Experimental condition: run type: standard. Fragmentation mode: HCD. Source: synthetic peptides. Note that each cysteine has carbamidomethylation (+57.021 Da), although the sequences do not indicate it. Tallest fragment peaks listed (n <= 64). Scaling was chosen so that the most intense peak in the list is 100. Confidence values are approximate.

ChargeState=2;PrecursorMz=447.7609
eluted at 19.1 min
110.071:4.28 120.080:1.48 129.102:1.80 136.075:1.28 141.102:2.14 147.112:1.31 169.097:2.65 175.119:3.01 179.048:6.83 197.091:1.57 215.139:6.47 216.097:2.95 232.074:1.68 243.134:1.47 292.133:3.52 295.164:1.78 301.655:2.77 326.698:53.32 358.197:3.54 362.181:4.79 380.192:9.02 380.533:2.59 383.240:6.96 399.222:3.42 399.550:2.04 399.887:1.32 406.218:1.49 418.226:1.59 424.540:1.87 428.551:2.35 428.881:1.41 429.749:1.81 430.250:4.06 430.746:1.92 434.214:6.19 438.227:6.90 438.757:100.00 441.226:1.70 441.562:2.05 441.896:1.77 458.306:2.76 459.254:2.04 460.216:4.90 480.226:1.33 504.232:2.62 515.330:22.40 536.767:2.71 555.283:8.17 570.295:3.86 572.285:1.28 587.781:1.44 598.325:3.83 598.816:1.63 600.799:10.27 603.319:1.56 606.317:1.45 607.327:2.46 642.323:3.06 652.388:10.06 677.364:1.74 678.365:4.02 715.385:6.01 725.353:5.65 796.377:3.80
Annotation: y1 +R = 175.119, y4 +AIV = 458.306, y5 +G = 515.330, y6 +H = 652.388, y6++ = 326.698, y7++ +I = 383.240, b2 +EI = 243.134, b3 +H = 380.192, b3-H2O = 362.181, b6-H2O = 603.319, a2 = 215.139, precursor-H2O++ = 438.757, H immonium = 110.071
Proposed peptide: EIHGAIVR (good, 95%)
PTMs: none; Elemental formula: C39H67N13O11; Share of listed intensity explained: 60%; Bonds covered: 5 of 7; Residues whose order the peaks leave open: A5-V7